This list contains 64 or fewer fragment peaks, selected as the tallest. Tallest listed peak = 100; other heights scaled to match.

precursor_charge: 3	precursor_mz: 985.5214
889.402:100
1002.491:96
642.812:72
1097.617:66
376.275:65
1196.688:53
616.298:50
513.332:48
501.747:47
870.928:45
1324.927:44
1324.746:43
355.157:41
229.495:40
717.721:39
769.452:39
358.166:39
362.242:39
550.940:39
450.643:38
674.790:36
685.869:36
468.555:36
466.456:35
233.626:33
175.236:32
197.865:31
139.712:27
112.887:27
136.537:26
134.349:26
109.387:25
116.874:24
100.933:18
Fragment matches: 376.28 -> y1+, 513.33 -> y2+, 769.45 -> y4+, 1097.62 -> y7+, 1196.69 -> y8+, 1324.75 -> y9+, 889.40 -> b5+, 1002.49 -> b6+
Proposed sequence: (tmt)-C(cam)QNEQLQTAVTQQVSQIQQHK(tmt) (confidence 0.90)
Mods: a TMT 6/10/11-plex tag on the N-terminus, carbamidomethylation on C1 and a TMT 6/10/11-plex tag on K21
Molecular formula: C118[13C]8H210N36[15N]2O41S
Explained intensity: 35%
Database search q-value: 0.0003
Protein match: General vesicular transport factor p115 (USO1, A0ABI7X9N0)
Position in protein: 689-709
Taxon: Felis catus

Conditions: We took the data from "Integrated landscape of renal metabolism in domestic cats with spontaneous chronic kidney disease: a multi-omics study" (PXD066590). Organism(s): Felis catus. The sample: material: kidney cortex. The digest was prepared with trypsin. The instrument used was Orbitrap Fusion Lumos.